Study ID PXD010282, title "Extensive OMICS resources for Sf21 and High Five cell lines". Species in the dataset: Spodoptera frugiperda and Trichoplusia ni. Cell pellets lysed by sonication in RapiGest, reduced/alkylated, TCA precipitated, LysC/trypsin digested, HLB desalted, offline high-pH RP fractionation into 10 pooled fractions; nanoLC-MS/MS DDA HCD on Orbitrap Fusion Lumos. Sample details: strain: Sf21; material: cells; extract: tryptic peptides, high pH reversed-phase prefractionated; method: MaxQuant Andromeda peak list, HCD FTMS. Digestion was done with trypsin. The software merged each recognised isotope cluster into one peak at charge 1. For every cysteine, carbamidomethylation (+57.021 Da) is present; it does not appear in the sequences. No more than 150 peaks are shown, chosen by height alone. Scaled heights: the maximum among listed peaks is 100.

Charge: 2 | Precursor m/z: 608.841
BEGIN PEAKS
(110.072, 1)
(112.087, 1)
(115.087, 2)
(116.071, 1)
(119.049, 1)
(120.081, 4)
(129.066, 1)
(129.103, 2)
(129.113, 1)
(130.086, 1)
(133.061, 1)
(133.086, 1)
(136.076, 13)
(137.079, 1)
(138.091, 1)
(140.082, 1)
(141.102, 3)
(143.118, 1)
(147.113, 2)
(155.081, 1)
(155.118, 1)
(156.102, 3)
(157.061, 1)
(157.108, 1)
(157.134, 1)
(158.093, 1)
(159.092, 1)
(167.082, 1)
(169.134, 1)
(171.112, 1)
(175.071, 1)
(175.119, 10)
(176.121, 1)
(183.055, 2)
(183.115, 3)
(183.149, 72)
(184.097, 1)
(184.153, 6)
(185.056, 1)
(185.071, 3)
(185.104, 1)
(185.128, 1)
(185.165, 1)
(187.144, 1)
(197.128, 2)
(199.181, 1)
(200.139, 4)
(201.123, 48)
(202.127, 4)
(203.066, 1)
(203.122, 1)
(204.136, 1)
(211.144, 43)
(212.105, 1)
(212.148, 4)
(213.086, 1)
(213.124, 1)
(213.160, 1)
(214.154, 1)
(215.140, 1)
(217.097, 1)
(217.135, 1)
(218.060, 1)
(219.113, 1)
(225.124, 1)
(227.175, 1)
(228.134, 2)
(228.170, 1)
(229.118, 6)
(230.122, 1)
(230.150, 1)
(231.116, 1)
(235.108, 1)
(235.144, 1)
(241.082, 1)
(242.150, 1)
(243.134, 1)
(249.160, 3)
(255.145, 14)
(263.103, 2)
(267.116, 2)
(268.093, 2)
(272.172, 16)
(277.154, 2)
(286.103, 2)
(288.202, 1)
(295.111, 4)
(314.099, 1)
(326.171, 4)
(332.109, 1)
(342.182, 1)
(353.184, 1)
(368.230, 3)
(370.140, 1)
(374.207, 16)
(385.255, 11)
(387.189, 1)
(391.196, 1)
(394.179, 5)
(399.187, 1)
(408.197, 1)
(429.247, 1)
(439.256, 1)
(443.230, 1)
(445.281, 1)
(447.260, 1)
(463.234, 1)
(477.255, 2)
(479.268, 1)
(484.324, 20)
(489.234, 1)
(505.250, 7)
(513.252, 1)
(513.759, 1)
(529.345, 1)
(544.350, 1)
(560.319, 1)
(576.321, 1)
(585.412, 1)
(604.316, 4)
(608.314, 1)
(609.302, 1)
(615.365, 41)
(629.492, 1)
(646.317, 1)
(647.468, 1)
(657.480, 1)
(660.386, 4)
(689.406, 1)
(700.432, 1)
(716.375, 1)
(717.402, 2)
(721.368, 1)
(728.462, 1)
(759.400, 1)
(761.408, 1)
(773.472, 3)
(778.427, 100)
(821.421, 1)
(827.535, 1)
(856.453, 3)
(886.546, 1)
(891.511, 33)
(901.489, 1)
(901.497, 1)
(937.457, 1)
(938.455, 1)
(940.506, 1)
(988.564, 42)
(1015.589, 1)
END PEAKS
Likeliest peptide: DIPLYMVLPR
Reliability: very likely, 85%
Alternatives: DLPLYMVLPR - long shot, 10%
Mass alone cannot separate the I and L versions.
Elemental formula: C57H93N13O14S | Calculated mass: 1215.6686 Da | Measured neutral mass: 1215.667 Da | Order taken from the database: D1-I2
Labelled peaks, assuming the first: y6 at 778.427 | int. IP-CO at 183.149 | a2 at 201.123 | int. IP at 211.144 | y8 at 988.564 | y5 at 615.365 | y7 at 891.511 | y4 at 484.324 | y2 at 272.172 | int. PLY at 374.207 | y2-NH3 at 255.145 | immonium Y at 136.076 | y3 at 385.255 | y1 at 175.119 | int. PLYM at 505.250 | int. IP-CO isotope at 184.153 | b2 at 229.118 | int. YMV at 394.179 | a2 isotope at 202.127 | b3 at 326.171 | int. YM at 295.111 | int. PLYMV at 604.316 | int. IP isotope at 212.148 | y3-NH3 at 368.230 | int. LY-CO at 249.160 | int. YM-CO at 267.116 | int. LY at 277.154 | int. PLYMVL at 717.402 | y1-NH3 at 158.093 | immonium R-NH3 at 112.087 | int. MV at 231.116 | int. LYM at 408.197 | y1-H2O at 157.108 | b4 at 439.256 | immonium Y isotope at 137.079 | int. VL-CO at 185.165 | int. VL at 213.160 | y6-NH3 at 761.408 | b2 isotope at 230.122 | immonium R at 129.113 | int. MV-CO at 203.122 | y1 isotope at 176.121